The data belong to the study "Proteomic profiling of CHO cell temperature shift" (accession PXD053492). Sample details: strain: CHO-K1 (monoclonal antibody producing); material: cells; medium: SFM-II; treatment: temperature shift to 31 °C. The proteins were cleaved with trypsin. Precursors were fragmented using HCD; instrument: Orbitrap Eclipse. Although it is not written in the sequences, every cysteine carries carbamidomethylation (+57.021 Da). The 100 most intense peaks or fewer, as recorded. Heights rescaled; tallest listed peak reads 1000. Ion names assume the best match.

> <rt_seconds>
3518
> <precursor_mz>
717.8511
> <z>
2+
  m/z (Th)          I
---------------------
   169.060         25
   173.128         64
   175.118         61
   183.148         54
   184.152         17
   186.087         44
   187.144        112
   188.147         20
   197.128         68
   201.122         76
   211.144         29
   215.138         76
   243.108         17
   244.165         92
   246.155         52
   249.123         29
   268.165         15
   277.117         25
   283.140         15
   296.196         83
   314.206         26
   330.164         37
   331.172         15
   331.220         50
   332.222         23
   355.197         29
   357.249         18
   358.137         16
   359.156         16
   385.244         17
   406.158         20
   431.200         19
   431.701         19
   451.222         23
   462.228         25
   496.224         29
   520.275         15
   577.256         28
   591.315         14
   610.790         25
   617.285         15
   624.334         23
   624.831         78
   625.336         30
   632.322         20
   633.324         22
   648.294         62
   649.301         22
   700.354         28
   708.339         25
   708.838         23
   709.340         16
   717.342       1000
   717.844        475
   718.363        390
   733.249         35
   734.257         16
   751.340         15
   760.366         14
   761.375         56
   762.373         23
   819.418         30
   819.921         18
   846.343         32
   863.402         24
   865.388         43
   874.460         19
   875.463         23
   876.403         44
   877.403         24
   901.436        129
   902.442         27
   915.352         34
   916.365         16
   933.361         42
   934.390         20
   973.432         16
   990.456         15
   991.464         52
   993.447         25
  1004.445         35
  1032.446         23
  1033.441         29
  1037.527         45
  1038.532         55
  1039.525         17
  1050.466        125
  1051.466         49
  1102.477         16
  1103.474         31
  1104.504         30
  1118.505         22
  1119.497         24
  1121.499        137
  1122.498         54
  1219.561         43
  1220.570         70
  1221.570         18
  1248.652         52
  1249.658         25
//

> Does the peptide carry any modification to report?
No, none.

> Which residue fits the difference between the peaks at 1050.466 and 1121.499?
The separation is 71.033, consistent with alanine (A) at residue mass 71.037.

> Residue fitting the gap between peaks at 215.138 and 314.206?
Gap of 99.068 observed, consistent with residue mass 99.068 for valine (V).

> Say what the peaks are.
y2 at 244.17; y4 at 520.28; y5 at 591.32; y6 at 751.34; y7 at 865.39; y8 at 993.45; y9 at 1050.47; y10 at 1121.50; y11 at 1220.57; y11++ at 610.79; b2 at 215.14; b3 at 314.21; b4 at 385.24; y3-H2O at 355.20; y9-H2O at 1032.45; y9-NH3 at 1033.44; b2-H2O at 197.13; b3-H2O at 296.20; a2 at 187.14; a4 at 357.25; a2 isotope at 188.15; y9 isotope at 1051.47; y10 isotope at 1122.50; y11 isotope at 1221.57

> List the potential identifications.
ITVAGQNCAFEPK
Probability correct: 0.99

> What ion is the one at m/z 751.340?
m/z 751.340 = y6; the last 6 residues (CAFEPK), charge 1+.